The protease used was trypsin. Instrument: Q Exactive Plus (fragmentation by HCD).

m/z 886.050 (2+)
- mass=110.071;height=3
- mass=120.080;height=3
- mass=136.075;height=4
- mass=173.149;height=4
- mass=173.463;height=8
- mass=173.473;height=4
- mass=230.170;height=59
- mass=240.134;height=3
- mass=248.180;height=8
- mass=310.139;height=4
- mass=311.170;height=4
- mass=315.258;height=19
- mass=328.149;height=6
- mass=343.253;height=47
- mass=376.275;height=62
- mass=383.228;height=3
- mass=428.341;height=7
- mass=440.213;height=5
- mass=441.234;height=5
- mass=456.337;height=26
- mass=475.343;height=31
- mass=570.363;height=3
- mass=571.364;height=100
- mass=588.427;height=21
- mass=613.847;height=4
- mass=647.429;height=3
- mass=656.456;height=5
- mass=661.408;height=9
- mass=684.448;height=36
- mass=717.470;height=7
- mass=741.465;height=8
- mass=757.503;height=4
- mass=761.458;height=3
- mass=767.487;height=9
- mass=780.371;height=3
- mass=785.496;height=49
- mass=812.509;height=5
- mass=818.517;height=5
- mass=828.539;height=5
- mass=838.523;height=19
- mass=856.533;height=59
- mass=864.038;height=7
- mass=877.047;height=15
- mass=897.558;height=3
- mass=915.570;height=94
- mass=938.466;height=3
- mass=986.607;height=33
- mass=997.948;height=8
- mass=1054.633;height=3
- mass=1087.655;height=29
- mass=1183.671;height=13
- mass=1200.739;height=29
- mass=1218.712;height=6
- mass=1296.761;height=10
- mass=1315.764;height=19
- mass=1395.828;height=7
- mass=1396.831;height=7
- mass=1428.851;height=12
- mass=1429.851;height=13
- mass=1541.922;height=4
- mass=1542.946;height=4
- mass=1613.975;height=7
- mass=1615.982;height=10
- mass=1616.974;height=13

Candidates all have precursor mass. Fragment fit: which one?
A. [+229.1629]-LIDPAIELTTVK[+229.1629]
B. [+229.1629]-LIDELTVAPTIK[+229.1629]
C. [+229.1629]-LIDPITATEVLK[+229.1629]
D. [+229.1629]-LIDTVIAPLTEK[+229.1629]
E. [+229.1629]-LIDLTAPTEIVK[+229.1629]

Pick E, [+229.1629]-LIDLTAPTEIVK[+229.1629]. Ion types: b and y; matched: 10 for A, 8 for B, 13 for C, 8 for D and 21 for E.

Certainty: very high, 99%
Labelled peaks:
571.364  b3
915.570  y6
376.275  y1
856.533  b6
230.170  intact tag
785.496  b5
343.253  b1
684.448  b4
986.607  y7
475.343  y2
1200.739  y9
1087.655  y8
456.337  b2
588.427  y3
838.523  b6-H2O
1315.764  y10
315.258  a1
877.047  parent-H2O++
1183.671  b9
1429.851  y11 M+1
1428.851  y11
1296.761  b10
767.487  b5-H2O
717.470  y4
1396.831  b11 M+1
1395.828  b11
428.341  a2
328.149  internal PTE
818.517  y5
828.539  a6
441.234  internal PTEI
656.456  a4
757.503  a5
310.139  internal PTE-H2O
383.228  internal LTAP
897.558  y6-H2O
1054.633  b8